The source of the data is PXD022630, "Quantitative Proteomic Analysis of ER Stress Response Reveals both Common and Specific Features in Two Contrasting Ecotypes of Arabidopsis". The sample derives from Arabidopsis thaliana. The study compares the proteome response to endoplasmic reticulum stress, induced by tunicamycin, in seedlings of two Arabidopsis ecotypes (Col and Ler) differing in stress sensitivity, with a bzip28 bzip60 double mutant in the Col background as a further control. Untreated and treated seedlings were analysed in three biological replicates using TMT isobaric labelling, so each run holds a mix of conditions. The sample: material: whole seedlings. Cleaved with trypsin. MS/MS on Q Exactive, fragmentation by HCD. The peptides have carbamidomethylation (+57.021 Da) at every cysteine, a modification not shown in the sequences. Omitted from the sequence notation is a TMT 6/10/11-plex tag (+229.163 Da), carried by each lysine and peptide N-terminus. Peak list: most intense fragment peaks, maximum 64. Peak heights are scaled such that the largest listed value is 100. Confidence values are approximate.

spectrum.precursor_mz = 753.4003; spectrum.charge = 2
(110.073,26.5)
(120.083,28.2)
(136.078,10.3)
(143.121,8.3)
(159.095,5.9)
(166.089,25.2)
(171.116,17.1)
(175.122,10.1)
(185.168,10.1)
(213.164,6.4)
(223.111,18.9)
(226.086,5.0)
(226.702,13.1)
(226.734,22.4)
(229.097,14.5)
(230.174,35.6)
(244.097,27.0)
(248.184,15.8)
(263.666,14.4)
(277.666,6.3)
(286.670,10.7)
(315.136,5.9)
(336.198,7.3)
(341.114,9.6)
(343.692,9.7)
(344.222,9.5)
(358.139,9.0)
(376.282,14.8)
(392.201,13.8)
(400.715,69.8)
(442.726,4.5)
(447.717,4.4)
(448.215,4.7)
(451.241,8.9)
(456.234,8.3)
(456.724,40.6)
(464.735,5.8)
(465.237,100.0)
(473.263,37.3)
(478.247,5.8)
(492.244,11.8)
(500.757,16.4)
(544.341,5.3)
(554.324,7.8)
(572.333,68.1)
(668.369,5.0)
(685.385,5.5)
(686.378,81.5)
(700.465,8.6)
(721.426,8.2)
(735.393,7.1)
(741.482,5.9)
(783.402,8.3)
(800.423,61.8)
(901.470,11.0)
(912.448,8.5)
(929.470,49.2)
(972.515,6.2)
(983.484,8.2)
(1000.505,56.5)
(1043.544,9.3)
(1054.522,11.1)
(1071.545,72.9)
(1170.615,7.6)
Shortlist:
1) NEVNNEAAVLGF, secure, 99%
Molecular formula: C63[13C]4H105N16[15N]O22; Calculated monoisotopic mass: 1504.7725 Da; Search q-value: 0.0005; Precursor neutral mass: 1504.786 Da; Peptide ends: one end was not made by the enzyme
Annotated peaks: 166.089 y_1, 223.111 y_2, 336.198 y_3, 344.222 b_1, 473.263 b_2, 572.333 b_3, 686.378 b_4, 800.423 b_5, 929.470 b_6, 1000.505 b_7, 1071.545 b_8, 1170.615 b_9, 456.234 b_2-17, 554.324 b_3-18, 668.369 b_4-18, 783.402 b_5-17, 912.448 b_6-17, 983.484 b_7-17, 1054.522 b_8-17, 544.341 a_3, 901.470 a_6, 972.515 a_7, 1043.544 a_8, 143.121 AV-28 internal, 171.116 AV internal, 185.168 VL-28 internal, 213.164 VL internal, 226.086 NE-18 internal, 229.097 NN internal, 244.097 NE internal, 315.136 NEA internal, 358.139 NNE internal, 120.083 imm. F, 230.174 tag ion